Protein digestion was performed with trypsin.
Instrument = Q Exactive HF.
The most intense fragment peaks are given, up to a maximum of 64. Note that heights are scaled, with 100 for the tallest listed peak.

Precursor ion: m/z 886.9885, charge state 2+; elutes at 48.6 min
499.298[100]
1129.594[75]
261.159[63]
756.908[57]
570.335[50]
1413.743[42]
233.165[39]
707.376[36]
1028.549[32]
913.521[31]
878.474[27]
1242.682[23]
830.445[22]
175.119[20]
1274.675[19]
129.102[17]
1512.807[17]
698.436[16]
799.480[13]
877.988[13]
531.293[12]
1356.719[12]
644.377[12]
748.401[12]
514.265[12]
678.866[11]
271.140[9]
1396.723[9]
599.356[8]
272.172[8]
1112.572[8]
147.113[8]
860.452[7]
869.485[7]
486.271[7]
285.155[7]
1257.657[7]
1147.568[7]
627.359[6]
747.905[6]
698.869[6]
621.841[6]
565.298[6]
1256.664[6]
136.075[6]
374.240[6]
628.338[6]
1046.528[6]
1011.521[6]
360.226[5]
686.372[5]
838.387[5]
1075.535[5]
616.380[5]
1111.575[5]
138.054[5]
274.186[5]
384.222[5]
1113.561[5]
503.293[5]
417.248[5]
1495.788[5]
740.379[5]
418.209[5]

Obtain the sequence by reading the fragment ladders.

The precursor is at m/z 886.9885, its charge is 2+, and its neutral mass is 1771.962 Da.

y series, reading in from the C-terminus, initial value water plus a proton (19.018):
y1 175.119: +156.101 = R
y2 274.186: +99.067 = V
y4 499.298: +225.112 = perhaps P + Q (order unknown)
y5 570.335: +71.037 = A
y6 698.436: +128.101 = K
y7 799.480: +101.044 = T
y8 913.521: +114.041 = N
y9 1028.549: +115.028 = D
y10 1129.594: +101.045 = T
y11 1242.682: +113.088 = L/I
y12 1356.719: +114.037 = N
y13 1413.743: +57.024 = G
y14 1512.807: +99.064 = V
The last y ion falls 260.16 short of MH+, which corresponds to perhaps F + L/I (order unknown)

Reading from the N-terminal end, the b series starts at a proton (1.007):
b2 261.159: +260.152 = perhaps F + L/I (order unknown)
b3 360.226: +99.067 = V
b4 417.248: +57.022 = G
b5 531.293: +114.045 = N
b6 644.377: +113.084 = L/I
b8 860.452: +216.075 = perhaps D + T, or E + S (order unknown)
b10 1075.535: +215.083 = perhaps N + T, or Q + S (order unknown)
b12 1274.675: +199.140 = perhaps A + K (order unknown)

What the steps support is <gap 260.152>VGNLTDNTKA<gap 225.112>VR; they leave the rest open. L is written for L/I.

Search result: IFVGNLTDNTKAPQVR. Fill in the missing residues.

260.152: IF, 260.152 by calculation
225.112: PQ, 225.111 by calculation
The peptide's calculated mass is 1771.958 Da.

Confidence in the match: 99%
Interpreted peaks: y4 499.30, y10 1129.59, b2 261.16, y14²⁺ 756.91, y5 570.34, y13 1413.74, a2 233.17, y13²⁺ 707.38, y9 1028.55, y8 913.52, precursor-NH3²⁺ 878.47, y11 1242.68, y15²⁺ 830.45, y1 175.12, b12 1274.68, y14 1512.81, y6 698.44, y7 799.48, precursor-H2O²⁺ 877.99, b5 531.29, y12 1356.72, b6 644.38, y14-NH3²⁺ 748.40, b5-NH3 514.27, y12²⁺ 678.87, internal VGN 271.14, y13-NH3 1396.72, y10-NH3 1112.57, b8 860.45, internal GNL 285.16, b12-NH3 1257.66, y14-H2O²⁺ 747.91, y13-NH3²⁺ 698.87, y11²⁺ 621.84, y10²⁺ 565.30, b12-H2O 1256.66, y9-NH3 1011.52, b3 360.23, b13²⁺ 686.37, b10 1075.54, a6 616.38, y10-H2O 1111.58, y2 274.19, internal VGNL 384.22, b4 417.25, y14-NH3 1495.79, internal FVGN 418.21